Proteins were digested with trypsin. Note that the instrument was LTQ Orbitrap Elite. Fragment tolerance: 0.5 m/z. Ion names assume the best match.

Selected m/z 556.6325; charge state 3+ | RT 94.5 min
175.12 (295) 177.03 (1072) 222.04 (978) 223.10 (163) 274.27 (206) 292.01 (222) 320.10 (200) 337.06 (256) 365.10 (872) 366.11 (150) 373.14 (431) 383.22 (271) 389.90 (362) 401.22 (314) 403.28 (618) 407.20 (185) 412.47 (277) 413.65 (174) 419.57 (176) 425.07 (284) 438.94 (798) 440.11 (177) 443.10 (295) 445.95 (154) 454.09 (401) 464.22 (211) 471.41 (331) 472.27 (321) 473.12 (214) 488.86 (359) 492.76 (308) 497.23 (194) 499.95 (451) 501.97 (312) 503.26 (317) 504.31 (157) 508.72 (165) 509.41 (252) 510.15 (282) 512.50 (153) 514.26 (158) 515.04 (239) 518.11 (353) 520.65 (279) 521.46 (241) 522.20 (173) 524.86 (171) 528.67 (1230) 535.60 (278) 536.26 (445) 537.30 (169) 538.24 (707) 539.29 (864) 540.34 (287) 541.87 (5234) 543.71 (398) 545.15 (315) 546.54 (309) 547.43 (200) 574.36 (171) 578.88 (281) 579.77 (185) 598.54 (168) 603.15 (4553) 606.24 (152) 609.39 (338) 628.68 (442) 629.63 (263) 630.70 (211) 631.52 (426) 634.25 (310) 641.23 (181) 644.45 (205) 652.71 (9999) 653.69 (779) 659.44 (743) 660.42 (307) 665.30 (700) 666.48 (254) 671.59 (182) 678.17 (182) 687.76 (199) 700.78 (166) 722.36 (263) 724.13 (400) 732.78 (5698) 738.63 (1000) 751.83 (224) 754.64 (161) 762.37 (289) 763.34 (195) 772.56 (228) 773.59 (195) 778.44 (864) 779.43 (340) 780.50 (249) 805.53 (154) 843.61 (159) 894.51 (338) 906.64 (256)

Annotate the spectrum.
y(4)	536.26
y(5)	665.30
y(6)	778.44
y(7)	906.64
y(10)++	603.15
y(11)++	652.71
y(12)++	732.78
b(2)	365.10
b(3)	464.22
b(5)	634.25
b(6)	762.37
a(1)	177.03
a(2)	337.06
b(2) iso1	366.11
y(4) iso1	537.30
y(5) iso1	666.48
y(6) iso1	779.43

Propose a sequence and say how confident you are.
[Carbamidomethyl]-FC[Carbamidomethyl]VGLQKIEEIFK
Match confidence: probable

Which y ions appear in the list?
y4, y5, y6, y7, y10, y11 and y12.

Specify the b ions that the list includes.
b2, b3, b5 and b6.

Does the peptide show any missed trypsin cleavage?
1, namely after K7.

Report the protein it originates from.
Creatine kinase M-type (Ckm, P07310), residues 253 to 265.